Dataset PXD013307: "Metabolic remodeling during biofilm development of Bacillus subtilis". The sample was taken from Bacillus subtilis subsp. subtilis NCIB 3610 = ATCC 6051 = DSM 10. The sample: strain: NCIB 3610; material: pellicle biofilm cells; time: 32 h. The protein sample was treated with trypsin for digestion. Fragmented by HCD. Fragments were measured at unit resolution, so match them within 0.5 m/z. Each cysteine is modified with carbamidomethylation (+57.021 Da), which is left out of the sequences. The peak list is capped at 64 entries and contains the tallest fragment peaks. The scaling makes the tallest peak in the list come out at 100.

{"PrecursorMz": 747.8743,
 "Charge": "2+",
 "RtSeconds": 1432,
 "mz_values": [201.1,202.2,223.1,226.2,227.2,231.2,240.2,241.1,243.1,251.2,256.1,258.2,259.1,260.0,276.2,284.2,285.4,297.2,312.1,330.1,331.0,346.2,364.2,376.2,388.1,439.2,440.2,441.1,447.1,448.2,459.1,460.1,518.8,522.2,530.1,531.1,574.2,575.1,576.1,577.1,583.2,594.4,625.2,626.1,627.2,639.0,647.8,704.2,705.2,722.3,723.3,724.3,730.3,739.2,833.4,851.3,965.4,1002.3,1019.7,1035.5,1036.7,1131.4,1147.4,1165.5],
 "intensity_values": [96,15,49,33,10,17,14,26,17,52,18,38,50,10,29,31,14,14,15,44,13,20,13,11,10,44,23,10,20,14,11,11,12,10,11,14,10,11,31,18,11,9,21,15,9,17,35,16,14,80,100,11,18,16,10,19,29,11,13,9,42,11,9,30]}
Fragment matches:
522.2 → y4
1002.3 → y8
1131.4 → y9 +E
251.2 → b2 +HL
364.2 → b3 +I
594.4 → b5 +ET
346.2 → b3-H2O
223.1 → a2
Putative peptide: HLIETIEHCSQK
Estimated confidence: 0.90
Other possibilities: none
Formula: C63H103N19O21S; Monoisotopic mass: 1493.7297 Da; Cleavages seen: 5 of 11; Source protein: Plipastatin synthase subunit A (ppsA, P39845); Observed mass: 1493.734 Da; Stretches of unproven order: H1-L2, I6-H8, C9-K12